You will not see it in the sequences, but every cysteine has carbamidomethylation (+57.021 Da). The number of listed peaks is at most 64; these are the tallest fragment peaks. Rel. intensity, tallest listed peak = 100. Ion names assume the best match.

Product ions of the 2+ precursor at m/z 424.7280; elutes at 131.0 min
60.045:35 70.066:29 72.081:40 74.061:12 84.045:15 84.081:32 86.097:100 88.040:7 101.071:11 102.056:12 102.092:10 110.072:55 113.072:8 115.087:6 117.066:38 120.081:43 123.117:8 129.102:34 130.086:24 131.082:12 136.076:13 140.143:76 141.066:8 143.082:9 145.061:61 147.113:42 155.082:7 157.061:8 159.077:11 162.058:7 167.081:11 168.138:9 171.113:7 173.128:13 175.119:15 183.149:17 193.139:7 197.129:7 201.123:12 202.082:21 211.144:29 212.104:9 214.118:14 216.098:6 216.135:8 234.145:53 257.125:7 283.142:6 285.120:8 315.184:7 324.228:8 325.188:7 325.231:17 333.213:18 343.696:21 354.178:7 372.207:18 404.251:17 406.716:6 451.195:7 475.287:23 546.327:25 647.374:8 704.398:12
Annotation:
| m/z | ion |
|---|---|
| 147.11 | y1 +K |
| 234.15 | y2 +S |
| 333.21 | y3 +V |
| 404.25 | y4 +A |
| 475.29 | y5 +A |
| 546.33 | y6 +A |
| 647.37 | y7 +T |
| 704.40 | y8 +G |
| 145.06 | b2 +SG |
| 202.08 | b3 +G |
| 129.10 | y1-H2O |
| 130.09 | y1-NH3 |
| 216.14 | y2-H2O |
| 315.18 | y7-H2O 2+ |
| 343.70 | y8-H2O 2+ |
| 372.21 | y9-H2O 2+ |
| 285.12 | b4-H2O |
| 60.05 | a1 |
| 117.07 | a2 |
| 214.12 | internal-AAA |
| 216.10 | internal-GGT |
| 72.08 | imm. V |
| 74.06 | imm. T |
| 84.08 | imm. K-NH3 |
Suggested sequence: SGGTAAAVSK (secure, 99%)
Modified residues: none | Elemental formula: C34H61N11O14 | Theoretical neutral mass: 847.4399 Da | Explained intensity: 47% | Backbone bonds with an ion: 8 of 9 | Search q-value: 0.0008 | Cleavage: one end was not made by the enzyme | Residues whose order the peaks leave open: S1-G2

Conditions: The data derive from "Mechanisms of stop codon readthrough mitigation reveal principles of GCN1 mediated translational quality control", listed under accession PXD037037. The study covers Caenorhabditis elegans and Homo sapiens. Digestion enzyme: trypsin. Which instrument and fragmentation? Q Exactive HF and HCD.